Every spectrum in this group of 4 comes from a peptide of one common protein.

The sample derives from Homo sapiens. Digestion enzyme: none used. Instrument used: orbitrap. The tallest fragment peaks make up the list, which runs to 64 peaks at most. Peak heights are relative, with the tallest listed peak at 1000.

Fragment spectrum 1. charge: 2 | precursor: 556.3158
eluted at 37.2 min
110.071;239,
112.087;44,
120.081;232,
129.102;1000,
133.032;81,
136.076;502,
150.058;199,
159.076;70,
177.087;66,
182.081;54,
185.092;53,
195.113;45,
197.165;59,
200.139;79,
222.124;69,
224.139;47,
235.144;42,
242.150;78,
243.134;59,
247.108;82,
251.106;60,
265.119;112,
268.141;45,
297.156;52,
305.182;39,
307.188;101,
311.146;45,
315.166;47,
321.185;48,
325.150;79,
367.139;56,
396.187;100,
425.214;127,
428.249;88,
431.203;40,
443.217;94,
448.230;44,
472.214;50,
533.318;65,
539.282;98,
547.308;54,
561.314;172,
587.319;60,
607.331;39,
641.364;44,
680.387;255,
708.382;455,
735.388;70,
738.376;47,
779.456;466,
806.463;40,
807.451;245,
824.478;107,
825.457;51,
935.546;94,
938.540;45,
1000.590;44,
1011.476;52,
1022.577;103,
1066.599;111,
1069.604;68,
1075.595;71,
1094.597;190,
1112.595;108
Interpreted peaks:
imm R-NH3: 112.09
imm F: 120.08
imm Y: 136.08
y2-H2O: 159.08
y2: 177.09
b2-NH3: 268.14
y3: 305.18
b3-NH3: 431.20
b3: 448.23
a4: 533.32
precursor-H2O++: 547.31
b4: 561.31
a5: 680.39
b5: 708.38
a6: 779.46
b6: 807.45
b7: 935.55
b8: 1022.58
Top hit: QRYIFVKSA, probability 98%

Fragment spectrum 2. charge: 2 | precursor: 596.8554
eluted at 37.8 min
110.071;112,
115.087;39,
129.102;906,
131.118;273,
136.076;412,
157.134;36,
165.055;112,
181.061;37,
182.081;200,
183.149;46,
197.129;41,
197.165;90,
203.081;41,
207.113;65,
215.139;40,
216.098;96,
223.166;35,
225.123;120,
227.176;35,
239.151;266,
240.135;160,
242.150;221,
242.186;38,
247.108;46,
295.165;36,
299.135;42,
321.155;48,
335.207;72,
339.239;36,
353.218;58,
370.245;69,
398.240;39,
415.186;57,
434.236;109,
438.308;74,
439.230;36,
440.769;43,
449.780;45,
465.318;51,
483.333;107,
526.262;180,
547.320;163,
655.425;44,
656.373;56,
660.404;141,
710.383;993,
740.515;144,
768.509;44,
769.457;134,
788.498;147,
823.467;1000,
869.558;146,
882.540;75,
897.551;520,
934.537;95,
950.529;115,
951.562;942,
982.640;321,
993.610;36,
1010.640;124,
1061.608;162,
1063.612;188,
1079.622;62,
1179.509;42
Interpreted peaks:
imm Y: 136.08
y1: 182.08
b2-NH3: 225.12
LL internal: 227.18
b2: 242.15
KL internal: 242.19
y2-NH3: 321.16
b3-NH3: 353.22
b3: 370.25
y3: 439.23
b4-H2O: 465.32
b4: 483.33
y4: 526.26
y6: 710.38
y7: 823.47
y8-NH3: 934.54
y8: 951.56
y9-H2O: 1061.61
y9: 1079.62
Top hit: IQKLLASTRY, probability 99%

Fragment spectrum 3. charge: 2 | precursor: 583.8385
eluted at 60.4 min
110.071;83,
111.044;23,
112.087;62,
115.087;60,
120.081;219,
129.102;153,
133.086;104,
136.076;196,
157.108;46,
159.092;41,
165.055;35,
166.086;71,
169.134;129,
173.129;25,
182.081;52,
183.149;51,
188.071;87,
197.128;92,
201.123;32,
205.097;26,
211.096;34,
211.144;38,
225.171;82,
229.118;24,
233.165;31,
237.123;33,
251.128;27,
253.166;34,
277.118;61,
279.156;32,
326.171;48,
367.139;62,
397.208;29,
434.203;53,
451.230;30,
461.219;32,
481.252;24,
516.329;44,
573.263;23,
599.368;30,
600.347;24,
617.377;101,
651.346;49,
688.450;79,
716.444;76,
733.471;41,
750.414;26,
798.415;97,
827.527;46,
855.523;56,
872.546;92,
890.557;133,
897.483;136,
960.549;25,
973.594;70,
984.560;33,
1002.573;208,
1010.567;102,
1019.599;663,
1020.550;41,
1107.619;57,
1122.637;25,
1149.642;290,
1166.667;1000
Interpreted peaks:
imm R-NH3: 112.09
imm F: 120.08
y1: 166.09
b2-NH3: 253.17
y2-H2O: 277.12
y3-NH3: 434.20
y3: 451.23
b4: 516.33
b5-H2O: 599.37
b5-NH3: 600.35
b5: 617.38
y5: 651.35
a6: 688.45
b6: 716.44
y6: 798.42
b7-NH3: 855.52
b7: 872.55
y7: 897.48
b8-NH3: 984.56
y8: 1010.57
precursor: 1166.67
Top hit: RLVFTVREF, probability 99%

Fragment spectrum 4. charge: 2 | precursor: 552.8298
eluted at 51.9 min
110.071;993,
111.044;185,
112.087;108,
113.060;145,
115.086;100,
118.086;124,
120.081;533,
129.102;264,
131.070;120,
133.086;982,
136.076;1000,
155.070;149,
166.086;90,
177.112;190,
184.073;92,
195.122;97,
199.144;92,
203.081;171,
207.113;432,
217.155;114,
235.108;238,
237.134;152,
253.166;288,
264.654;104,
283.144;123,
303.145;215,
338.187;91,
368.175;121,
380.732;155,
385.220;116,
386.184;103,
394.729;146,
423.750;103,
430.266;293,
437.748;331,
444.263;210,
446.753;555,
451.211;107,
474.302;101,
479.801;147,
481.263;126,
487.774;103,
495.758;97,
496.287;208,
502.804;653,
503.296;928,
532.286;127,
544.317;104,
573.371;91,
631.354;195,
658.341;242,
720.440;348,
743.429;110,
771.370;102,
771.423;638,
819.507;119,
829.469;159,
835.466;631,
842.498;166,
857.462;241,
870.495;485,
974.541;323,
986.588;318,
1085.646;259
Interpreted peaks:
imm R-NH3: 112.09
y1: 118.09
imm F: 120.08
b2-NH3: 253.17
b3: 385.22
b7++: 437.75
y4: 474.30
y8-NH3++: 487.77
y8++: 496.29
b4: 532.29
precursor-NH3++: 544.32
y5: 573.37
b5: 631.35
y6: 720.44
y7: 835.47
b7-NH3: 857.46
y8-NH3: 974.54
Top hit: IRDFVSRIV, probability 99%

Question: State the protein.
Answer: Collagen alpha-3(VI) chain (COL6A3, P12111).